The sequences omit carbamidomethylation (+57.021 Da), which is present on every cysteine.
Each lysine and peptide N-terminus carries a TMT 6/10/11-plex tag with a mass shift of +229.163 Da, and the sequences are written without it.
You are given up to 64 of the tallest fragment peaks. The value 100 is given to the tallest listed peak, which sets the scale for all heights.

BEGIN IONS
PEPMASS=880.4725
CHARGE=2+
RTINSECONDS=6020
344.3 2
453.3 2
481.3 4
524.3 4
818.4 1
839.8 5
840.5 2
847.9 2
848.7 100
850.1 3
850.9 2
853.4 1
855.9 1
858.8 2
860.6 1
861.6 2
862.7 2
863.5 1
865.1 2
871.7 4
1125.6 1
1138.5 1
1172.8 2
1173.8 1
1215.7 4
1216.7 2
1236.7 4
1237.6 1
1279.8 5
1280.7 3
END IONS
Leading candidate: NHPGLLLM(+15.99)DTTFR 90%
PTMs: oxidation on M8 | Elemental formula: C75[13C]4H127N20[15N]O22S | Precursor mass error: +0.8 ppm | Explained intensity: 17% | Bond coverage: 4 of 12 | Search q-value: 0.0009 | Protein: Pyruvate carboxylase, mitochondrial (PC, P11498) | Protein positions: 559-571 | Species: Homo sapiens | Residues whose order the peaks leave open: P3-L6, L7-D9, T10-R13
Ion assignments: 344.3 -> b1+ | 481.3 -> b2+ | 524.3 -> y4+ | 861.6 -> b6+ | 871.7 -> parent-H2O++ | 1236.7 -> b9+ | 1237.6 -> b9+ isotope | 1279.8 -> y11+ | 1280.7 -> y11+ isotope

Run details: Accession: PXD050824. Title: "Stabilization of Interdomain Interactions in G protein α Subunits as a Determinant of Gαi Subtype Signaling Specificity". The sample was prepared from Homo sapiens. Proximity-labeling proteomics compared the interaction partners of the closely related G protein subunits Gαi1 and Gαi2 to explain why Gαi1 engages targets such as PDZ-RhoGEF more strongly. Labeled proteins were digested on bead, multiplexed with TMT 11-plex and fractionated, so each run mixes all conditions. The protein sample was treated with trypsin for digestion. MS instrument: Orbitrap Fusion | fragmentation: CID. Low-resolution MS/MS; allow 0.5 m/z on fragment masses.